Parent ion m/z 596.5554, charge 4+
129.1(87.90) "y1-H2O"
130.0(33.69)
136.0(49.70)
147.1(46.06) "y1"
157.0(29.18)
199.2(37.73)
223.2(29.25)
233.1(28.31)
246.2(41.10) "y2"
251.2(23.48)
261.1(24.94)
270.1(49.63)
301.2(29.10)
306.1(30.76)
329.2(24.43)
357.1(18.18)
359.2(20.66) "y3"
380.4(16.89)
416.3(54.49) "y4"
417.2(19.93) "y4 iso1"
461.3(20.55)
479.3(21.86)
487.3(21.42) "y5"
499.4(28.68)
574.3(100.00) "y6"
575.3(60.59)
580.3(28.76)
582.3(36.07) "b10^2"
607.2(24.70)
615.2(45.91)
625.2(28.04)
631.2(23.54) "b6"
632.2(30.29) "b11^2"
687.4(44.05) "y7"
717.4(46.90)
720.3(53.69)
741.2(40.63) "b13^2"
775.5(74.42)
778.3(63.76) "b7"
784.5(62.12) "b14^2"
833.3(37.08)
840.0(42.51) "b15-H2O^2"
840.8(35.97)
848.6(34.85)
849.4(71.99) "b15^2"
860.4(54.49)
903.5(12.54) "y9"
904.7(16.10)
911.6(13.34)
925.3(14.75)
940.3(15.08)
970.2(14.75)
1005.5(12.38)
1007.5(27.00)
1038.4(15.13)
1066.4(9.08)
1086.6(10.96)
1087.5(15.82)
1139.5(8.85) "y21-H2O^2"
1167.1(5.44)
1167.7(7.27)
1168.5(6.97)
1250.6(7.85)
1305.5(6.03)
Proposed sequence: SGTFHTFNDRVFASEISAGIVK (prob. 99%)
Mods: none
Elemental formula: C107H163N29O33
Calculated mass: 2382.1968 Da
Mass error: -1.8 ppm
Intensity explained: 40%
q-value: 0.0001
Source protein: Leucine--tRNA ligase, cytoplasmic (lars1.L, Q6AX83)
Residues: 788-809
Observed mass: 2382.192 Da
Residues whose order the peaks leave open: S1-T6, N8-R10, F12-A13

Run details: Source species: Xenopus laevis. The sample: material: egg extract; extract: biotinylated H3.3 N-terminal tail peptide pull-down, streptavidin beads. Protein digestion was performed with trypsin. Instrument = Orbitrap Fusion; fragmentation = HCD. Expect fragment mass errors of up to 0.5 m/z.